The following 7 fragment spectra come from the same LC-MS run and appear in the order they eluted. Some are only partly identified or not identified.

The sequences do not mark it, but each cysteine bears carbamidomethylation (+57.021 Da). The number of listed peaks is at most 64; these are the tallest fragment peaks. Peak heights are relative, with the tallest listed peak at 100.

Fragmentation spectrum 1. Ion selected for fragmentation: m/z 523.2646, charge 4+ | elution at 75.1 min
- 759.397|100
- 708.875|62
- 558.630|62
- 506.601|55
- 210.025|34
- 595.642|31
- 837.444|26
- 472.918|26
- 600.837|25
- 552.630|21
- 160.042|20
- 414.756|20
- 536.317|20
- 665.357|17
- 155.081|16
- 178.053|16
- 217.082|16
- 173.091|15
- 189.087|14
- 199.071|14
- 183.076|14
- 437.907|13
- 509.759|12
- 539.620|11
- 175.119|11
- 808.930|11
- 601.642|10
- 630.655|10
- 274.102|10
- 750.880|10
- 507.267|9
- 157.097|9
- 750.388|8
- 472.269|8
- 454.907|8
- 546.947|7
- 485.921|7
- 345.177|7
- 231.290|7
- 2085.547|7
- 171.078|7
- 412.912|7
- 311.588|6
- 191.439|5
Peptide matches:
1. EASEGVTSEEKDAALLRER, 0.99
Mods: none
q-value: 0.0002
Peak annotations:
- 759.397|100 <y13²⁺>
- 708.875|62 <y12²⁺>
- 558.630|62 <y15³⁺>
- 506.601|55 <y13³⁺>
- 210.025|34 <unknown>
- 595.642|31 <unknown>
- 837.444|26 <y15²⁺>
- 472.918|26 <y12³⁺>
- 600.837|25 <y10²⁺>
- 552.630|21 <unknown>
- 160.042|20 <unknown>
- 414.756|20 <y7²⁺>
- 536.317|20 <y9²⁺>
- 665.357|17 <y11²⁺>
- 155.081|16 <unknown>
- 178.053|16 <unknown>
- 217.082|16 <internal SE>
- 173.091|15 <a2>
- 189.087|14 <internal TS>
- 199.071|14 <internal SE-H2O>
- 183.076|14 <b2-H2O>
- 437.907|13 <unknown>
- 509.759|12 <unknown>
- 539.620|11 <y14³⁺>
- 175.119|11 <y1>
- 808.930|11 <y14²⁺>
- 601.642|10 <y16³⁺>
- 630.655|10 <y17³⁺>
- 274.102|10 <internal SEG>
- 750.880|10 <y13-NH3²⁺>
- 507.267|9 <unknown>
- 157.097|9 <internal GV>
- 750.388|8 <y13-H2O²⁺>
- 472.269|8 <y8²⁺>
- 454.907|8 <unknown>
- 546.947|7 <unknown>
- 485.921|7 <unknown>
- 345.177|7 <internal GVTS>
- 231.290|7 <unknown>
- 2085.547|7 <unknown>
- 171.078|7 <internal TS-H2O>
- 412.912|7 <unknown>
- 311.588|6 <unknown>
- 191.439|5 <unknown>

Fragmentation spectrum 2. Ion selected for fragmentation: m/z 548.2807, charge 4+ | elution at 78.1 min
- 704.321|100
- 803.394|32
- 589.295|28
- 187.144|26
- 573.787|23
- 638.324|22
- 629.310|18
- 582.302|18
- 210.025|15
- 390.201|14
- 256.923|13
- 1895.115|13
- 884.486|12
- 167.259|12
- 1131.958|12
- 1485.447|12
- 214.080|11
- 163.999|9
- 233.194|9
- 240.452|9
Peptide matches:
1. TIRKPCQFDQIVDAQNEK, 0.90
Mods: only the fixed ones
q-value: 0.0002
Peak annotations:
- 704.321|100 <y6>
- 803.394|32 <y7>
- 589.295|28 <y5>
- 187.144|26 <a2>
- 573.787|23 <b9²⁺>
- 638.324|22 <unknown>
- 629.310|18 <b10-NH3²⁺>
- 582.302|18 <unknown>
- 210.025|15 <unknown>
- 390.201|14 <y3>
- 256.923|13 <unknown>
- 1895.115|13 <unknown>
- 884.486|12 <b7>
- 167.259|12 <unknown>
- 1131.958|12 <unknown>
- 1485.447|12 <unknown>
- 214.080|11 <unknown>
- 163.999|9 <unknown>
- 233.194|9 <unknown>
- 240.452|9 <unknown>

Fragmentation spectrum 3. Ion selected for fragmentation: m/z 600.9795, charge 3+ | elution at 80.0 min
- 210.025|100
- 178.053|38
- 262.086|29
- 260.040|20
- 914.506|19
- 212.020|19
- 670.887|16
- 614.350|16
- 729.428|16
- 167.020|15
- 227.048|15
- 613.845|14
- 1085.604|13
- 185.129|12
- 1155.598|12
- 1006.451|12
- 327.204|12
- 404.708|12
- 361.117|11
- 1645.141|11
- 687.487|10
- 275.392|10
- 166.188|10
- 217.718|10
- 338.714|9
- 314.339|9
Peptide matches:
1. TCEALAAAVANPKEVTR, 0.90
Mods: only the fixed ones
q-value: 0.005
Peak annotations:
- 210.025|100 <unknown>
- 178.053|38 <unknown>
- 262.086|29 <b2>
- 260.040|20 <unknown>
- 914.506|19 <y8>
- 212.020|19 <unknown>
- 670.887|16 <unknown>
- 614.350|16 <y5-H2O>
- 729.428|16 <y6>
- 167.020|15 <unknown>
- 227.048|15 <unknown>
- 613.845|14 <y12²⁺>
- 1085.604|13 <unknown>
- 185.129|12 <unknown>
- 1155.598|12 <unknown>
- 1006.451|12 <unknown>
- 327.204|12 <unknown>
- 404.708|12 <unknown>
- 361.117|11 <unknown>
- 1645.141|11 <unknown>
- 687.487|10 <unknown>
- 275.392|10 <unknown>
- 166.188|10 <unknown>
- 217.718|10 <unknown>
- 338.714|9 <unknown>
- 314.339|9 <unknown>

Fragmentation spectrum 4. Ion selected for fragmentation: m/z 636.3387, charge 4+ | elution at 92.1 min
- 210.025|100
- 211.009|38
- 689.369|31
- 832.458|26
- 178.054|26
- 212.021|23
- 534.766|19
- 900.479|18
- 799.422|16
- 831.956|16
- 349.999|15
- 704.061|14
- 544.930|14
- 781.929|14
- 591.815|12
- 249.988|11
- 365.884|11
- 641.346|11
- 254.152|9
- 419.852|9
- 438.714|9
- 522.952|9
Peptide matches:
1. FGNDPVLHTALPVIHAGQNERTR, 0.60
Peak annotations:
- 210.025|100 <unknown>
- 211.009|38 <unknown>
- 689.369|31 <y12²⁺>
- 832.458|26 <y15²⁺+i>
- 178.054|26 <unknown>
- 212.021|23 <unknown>
- 534.766|19 <y9²⁺>
- 900.479|18 <y16²⁺>
- 799.422|16 <unknown>
- 831.956|16 <y15²⁺>
- 349.999|15 <unknown>
- 704.061|14 <unknown>
- 544.930|14 <unknown>
- 781.929|14 <unknown>
- 591.815|12 <unknown>
- 249.988|11 <unknown>
- 365.884|11 <unknown>
- 641.346|11 <unknown>
- 254.152|9 <unknown>
- 419.852|9 <unknown>
- 438.714|9 <unknown>
- 522.952|9 <unknown>

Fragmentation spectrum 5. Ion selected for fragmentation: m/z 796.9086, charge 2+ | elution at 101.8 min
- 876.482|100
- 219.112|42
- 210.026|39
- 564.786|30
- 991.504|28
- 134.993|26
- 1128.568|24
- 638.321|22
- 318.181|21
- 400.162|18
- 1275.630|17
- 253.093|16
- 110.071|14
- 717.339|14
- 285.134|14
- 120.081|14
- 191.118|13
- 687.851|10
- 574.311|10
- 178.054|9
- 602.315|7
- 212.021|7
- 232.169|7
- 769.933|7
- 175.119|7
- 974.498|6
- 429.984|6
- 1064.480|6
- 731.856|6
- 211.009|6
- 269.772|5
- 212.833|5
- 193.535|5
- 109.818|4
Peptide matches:
1. AFVFHDPTLKMMR, 0.99
Mods: none
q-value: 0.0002
Peak annotations:
- 876.482|100 <y7>
- 219.112|42 <b2>
- 210.026|39 <unknown>
- 564.786|30 <y9²⁺>
- 991.504|28 <y8>
- 134.993|26 <unknown>
- 1128.568|24 <y9>
- 638.321|22 <y10²⁺>
- 318.181|21 <b3>
- 400.162|18 <internal FHD>
- 1275.630|17 <y10>
- 253.093|16 <internal HD>
- 110.071|14 <immonium H>
- 717.339|14 <b6>
- 285.134|14 <internal FH>
- 120.081|14 <immonium F>
- 191.118|13 <a2>
- 687.851|10 <y11²⁺>
- 574.311|10 <a5>
- 178.054|9 <unknown>
- 602.315|7 <b5>
- 212.021|7 <unknown>
- 232.169|7 <unknown>
- 769.933|7 <unknown>
- 175.119|7 <y1>
- 974.498|6 <unknown>
- 429.984|6 <unknown>
- 1064.480|6 <unknown>
- 731.856|6 <unknown>
- 211.009|6 <unknown>
- 269.772|5 <unknown>
- 212.833|5 <unknown>
- 193.535|5 <unknown>
- 109.818|4 <unknown>

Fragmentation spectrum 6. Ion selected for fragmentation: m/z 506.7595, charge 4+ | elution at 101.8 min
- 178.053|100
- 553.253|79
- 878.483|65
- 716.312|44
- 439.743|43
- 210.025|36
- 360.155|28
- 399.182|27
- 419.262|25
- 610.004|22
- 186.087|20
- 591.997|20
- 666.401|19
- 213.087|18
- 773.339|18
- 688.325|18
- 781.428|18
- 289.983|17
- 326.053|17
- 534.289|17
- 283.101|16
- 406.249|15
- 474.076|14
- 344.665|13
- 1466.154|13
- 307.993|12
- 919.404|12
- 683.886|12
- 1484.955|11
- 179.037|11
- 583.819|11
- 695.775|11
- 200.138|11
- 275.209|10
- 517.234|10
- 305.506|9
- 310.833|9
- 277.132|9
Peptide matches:
1. EMRPGYGQNLPDFIMKK, 0.90
Mods: none
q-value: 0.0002
Peak annotations:
- 178.053|100 <unknown>
- 553.253|79 <b5-H2O>
- 878.483|65 <y7>
- 716.312|44 <b6-H2O>
- 439.743|43 <y7²⁺>
- 210.025|36 <unknown>
- 360.155|28 <internal PDF>
- 399.182|27 <b3-H2O>
- 419.262|25 <unknown>
- 610.004|22 <unknown>
- 186.087|20 <internal GQ>
- 591.997|20 <unknown>
- 666.401|19 <y5>
- 213.087|18 <internal PD>
- 773.339|18 <b7-H2O>
- 688.325|18 <unknown>
- 781.428|18 <y6>
- 289.983|17 <unknown>
- 326.053|17 <unknown>
- 534.289|17 <unknown>
- 283.101|16 <unknown>
- 406.249|15 <y3>
- 474.076|14 <unknown>
- 344.665|13 <unknown>
- 1466.154|13 <unknown>
- 307.993|12 <unknown>
- 919.404|12 <b8>
- 683.886|12 <unknown>
- 1484.955|11 <unknown>
- 179.037|11 <unknown>
- 583.819|11 <unknown>
- 695.775|11 <unknown>
- 200.138|11 <unknown>
- 275.209|10 <y2>
- 517.234|10 <b9²⁺>
- 305.506|9 <unknown>
- 310.833|9 <unknown>
- 277.132|9 <b5-H2O²⁺>

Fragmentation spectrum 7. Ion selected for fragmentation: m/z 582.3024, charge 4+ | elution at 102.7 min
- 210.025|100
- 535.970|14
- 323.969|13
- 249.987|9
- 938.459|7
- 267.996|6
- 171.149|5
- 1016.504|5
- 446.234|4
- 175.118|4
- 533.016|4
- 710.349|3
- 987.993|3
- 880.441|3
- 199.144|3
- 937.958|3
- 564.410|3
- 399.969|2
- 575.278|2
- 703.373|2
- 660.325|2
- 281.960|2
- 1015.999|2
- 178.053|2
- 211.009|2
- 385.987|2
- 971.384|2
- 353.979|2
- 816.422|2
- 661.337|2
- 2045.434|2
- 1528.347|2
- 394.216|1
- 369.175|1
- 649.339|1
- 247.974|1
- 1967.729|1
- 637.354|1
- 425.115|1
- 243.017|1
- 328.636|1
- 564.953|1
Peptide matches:
1. VVPGVDEDELLRVSDKEGVDR, 0.90
Mods: none
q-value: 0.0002
Peak annotations:
- 210.025|100 <unknown>
- 535.970|14 <unknown>
- 323.969|13 <unknown>
- 249.987|9 <unknown>
- 938.459|7 <unknown>
- 267.996|6 <unknown>
- 171.149|5 <a2>
- 1016.504|5 <y18²⁺+i>
- 446.234|4 <y4>
- 175.118|4 <y1>
- 533.016|4 <unknown>
- 710.349|3 <unknown>
- 987.993|3 <unknown>
- 880.441|3 <y15²⁺>
- 199.144|3 <b2>
- 937.958|3 <y16²⁺>
- 564.410|3 <unknown>
- 399.969|2 <unknown>
- 575.278|2 <y5>
- 703.373|2 <y6>
- 660.325|2 <unknown>
- 281.960|2 <unknown>
- 1015.999|2 <y18²⁺>
- 178.053|2 <unknown>
- 211.009|2 <unknown>
- 385.987|2 <unknown>
- 971.384|2 <unknown>
- 353.979|2 <unknown>
- 816.422|2 <unknown>
- 661.337|2 <unknown>
- 2045.434|2 <unknown>
- 1528.347|2 <unknown>
- 394.216|1 <unknown>
- 369.175|1 <unknown>
- 649.339|1 <unknown>
- 247.974|1 <unknown>
- 1967.729|1 <unknown>
- 637.354|1 <y11²⁺>
- 425.115|1 <unknown>
- 243.017|1 <unknown>
- 328.636|1 <unknown>
- 564.953|1 <unknown>

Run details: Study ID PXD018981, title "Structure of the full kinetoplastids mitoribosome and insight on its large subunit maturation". Species listed for the study: Leishmania tarentolae and Trypanosoma cruzi cruzi. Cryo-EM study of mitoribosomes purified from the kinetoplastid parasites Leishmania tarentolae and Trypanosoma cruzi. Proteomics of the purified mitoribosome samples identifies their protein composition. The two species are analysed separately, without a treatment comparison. Cleaved with trypsin. The data come from Q Exactive.